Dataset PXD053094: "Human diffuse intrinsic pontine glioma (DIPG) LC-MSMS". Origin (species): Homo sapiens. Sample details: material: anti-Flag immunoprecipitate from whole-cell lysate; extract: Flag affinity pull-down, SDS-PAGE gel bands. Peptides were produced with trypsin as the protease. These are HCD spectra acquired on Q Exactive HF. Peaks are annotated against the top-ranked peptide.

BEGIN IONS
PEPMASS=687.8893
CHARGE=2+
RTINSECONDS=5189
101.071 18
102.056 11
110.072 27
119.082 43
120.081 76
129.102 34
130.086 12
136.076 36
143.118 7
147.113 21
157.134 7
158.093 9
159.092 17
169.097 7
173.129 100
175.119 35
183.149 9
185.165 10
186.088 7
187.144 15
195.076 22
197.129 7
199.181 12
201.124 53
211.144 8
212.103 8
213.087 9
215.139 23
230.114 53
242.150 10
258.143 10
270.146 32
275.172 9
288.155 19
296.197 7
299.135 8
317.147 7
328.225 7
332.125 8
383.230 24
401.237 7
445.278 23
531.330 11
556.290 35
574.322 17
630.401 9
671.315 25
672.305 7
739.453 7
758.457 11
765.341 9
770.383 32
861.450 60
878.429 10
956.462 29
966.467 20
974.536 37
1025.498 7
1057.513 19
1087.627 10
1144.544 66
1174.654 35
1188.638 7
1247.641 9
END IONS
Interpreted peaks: 147.113: y1 +K | 275.172: y2 +Q | 445.278: y4 +GL | 574.322: y5 +E | 861.450: y7 +C(+71.04)L | 974.536: y8 +L | 1087.627: y9 +L | 1174.654: y10 +S | 201.124: b2 +SI | 288.155: b3 +S | 401.237: b4 +L | 129.102: y1-H2O | 130.086: y1-NH3 | 258.143: y2-NH3 | 270.146: b3-H2O | 383.230: b4-H2O | 173.129: a2 | 101.071: immonium Q | 102.056: immonium E
Proposed peptides:
1. SISLLC(+71.04)LEGLQK - almost certain, 99%
Modified residues: propionamide on C6 | Calculated monoisotopic mass: 1373.7588 Da | Precursor error: +3.8 ppm | Share of listed intensity explained: 40% | Bonds covered: 8 of 11 | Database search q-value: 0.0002 | Protein: Fanconi anemia group I protein (FANCI, Q9NVI1) | Precursor neutral mass: 1373.764 Da | Stretches of unproven order: S1-I2, C6-L7, G9-L10